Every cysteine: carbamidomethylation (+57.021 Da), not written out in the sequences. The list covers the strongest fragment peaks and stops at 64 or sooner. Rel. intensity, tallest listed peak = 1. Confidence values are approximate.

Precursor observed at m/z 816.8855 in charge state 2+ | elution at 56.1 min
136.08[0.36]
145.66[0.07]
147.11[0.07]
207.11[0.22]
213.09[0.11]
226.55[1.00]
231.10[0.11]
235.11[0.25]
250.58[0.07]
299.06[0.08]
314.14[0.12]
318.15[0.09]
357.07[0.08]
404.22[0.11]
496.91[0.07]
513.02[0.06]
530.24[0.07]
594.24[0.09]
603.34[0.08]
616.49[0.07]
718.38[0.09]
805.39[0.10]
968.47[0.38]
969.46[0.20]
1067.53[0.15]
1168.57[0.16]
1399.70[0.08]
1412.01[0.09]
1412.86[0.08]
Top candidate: YATETVYSDLDVEK
Confidence in the match: 0.99
Modified residues: none
Elemental formula: C72H109N15O28
Calculated monoisotopic mass: 1631.7566 Da
Precursor error: -0.1 ppm
Matched intensity: 47%
Backbone bonds with an ion: 7 of 13
From protein: NAD-binding protein (FOMPIDRAFT_156769, S8FB58)
Observed mass: 1631.756 Da
Fragment assignments: 968.47 = y8, 136.08 = Y immonium, 235.11 = b2, 207.11 = a2, 1168.57 = y10, 1067.53 = y9, 231.10 = int(TE), 213.09 = int(TE-H2O), 805.39 = y7, 318.15 = b3-H2O, 603.34 = y5, 147.11 = y1

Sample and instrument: Sample from Fomitopsis pinicola. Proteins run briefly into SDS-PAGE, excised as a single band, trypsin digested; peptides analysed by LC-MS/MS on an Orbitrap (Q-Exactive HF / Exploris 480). Protein digestion was performed with trypsin. Measured on Orbitrap Exploris 480.